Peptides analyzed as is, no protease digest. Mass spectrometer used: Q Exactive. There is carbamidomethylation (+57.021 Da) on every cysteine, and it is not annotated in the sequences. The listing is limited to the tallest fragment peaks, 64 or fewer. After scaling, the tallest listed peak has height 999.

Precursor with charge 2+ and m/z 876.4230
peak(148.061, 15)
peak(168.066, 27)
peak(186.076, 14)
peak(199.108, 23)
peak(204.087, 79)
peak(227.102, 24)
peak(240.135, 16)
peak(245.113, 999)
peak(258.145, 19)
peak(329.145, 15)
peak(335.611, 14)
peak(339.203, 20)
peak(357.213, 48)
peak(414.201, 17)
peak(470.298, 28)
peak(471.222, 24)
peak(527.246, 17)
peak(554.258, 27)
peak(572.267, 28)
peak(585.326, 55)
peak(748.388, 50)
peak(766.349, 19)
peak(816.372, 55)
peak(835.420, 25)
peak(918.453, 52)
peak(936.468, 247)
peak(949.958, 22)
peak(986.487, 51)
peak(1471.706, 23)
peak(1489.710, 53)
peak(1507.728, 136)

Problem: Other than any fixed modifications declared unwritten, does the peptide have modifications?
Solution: Negative.

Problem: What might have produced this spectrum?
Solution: KEVLDYSTPTTNGTPE (prob. 99%)

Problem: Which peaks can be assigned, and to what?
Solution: 148.061 -> y1+; 245.113 -> y2+; 816.372 -> y8+; 258.145 -> b2+; 357.213 -> b3+; 470.298 -> b4+; 585.326 -> b5+; 748.388 -> b6+; 835.420 -> b7+; 936.468 -> b8+; 1507.728 -> b14+; 227.102 -> y2-H2O+; 240.135 -> b2-H2O+; 339.203 -> b3-H2O+; 918.453 -> b8-H2O+; 1489.710 -> b14-H2O+; 199.108 -> TP internal; 414.201 -> PTTN internal; 471.222 -> PTTNG internal; 572.267 -> PTTNGT internal

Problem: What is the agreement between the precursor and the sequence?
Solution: That is an error of +3.0 ppm, since the calculated m/z is 876.4203.